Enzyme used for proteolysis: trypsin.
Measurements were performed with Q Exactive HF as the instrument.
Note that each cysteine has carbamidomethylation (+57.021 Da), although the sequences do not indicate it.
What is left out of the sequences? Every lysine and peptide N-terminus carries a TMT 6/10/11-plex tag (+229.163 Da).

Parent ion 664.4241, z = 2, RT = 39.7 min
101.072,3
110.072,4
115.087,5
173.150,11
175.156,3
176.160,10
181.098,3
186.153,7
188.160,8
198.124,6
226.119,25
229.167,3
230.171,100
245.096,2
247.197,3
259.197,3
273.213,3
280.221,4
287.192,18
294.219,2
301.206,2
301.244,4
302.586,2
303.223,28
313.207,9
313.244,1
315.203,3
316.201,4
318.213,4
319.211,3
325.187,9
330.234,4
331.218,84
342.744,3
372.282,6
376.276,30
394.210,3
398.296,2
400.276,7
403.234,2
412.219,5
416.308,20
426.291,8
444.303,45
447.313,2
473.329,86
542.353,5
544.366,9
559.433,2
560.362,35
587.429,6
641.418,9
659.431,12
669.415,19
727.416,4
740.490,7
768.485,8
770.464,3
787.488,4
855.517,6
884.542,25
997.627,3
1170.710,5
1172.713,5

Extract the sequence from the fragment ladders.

For the precursor at m/z 664.4241 in charge state 2+, the neutral mass is 1326.834 Da.

y series | from C-terminus | start H2O + H+ (19.018):
y1 376.276: +357.258 = K(+229.16)
y2 473.329: +97.053 = P
y3 560.362: +87.033 = S
y4 659.431: +99.069 = V
y5 787.488: +128.057 = Q
y6 884.542: +97.054 = P
y7 997.627: +113.085 = L/I
Going from the last y ion to the whole peptide (MH+): 330.21 = T with the terminal +229.16

b series | from N-terminus | start H+ (1.007):
b1 331.218: +330.211 = T with the terminal +229.16
b2 444.303: +113.085 = L/I
b4 669.415: +225.112 = a gap that fits P + Q (order open)
b5 768.485: +99.070 = V
b6 855.517: +87.032 = S
MH+ minus water minus the last b ion: 454.31 = a gap that fits K(+229.16) + P (order open)

The matched peptide is TLPQVSPK, calculated mass 1326.828 Da. Caveat: nothing in these steps tells L from I.

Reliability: 99%
Fragment annotation:
  101.072 imm(Q)
  198.124 internal PQ-CO
  226.119 internal PQ
  230.171 intact tag
  303.223 a1+
  325.187 internal PQV
  331.218 b1+
  376.276 y1+
  412.219 internal PQVS
  416.308 a2+
  426.291 b2-H2O+
  444.303 b2+
  473.329 y2+
  542.353 y3-H2O+
  560.362 y3+
  641.418 y4-H2O+
  659.431 y4+
  669.415 b4+
  740.490 a5+
  768.485 b5+
  770.464 y5-NH3+
  787.488 y5+
  855.517 b6+
  884.542 y6+
  997.627 y7+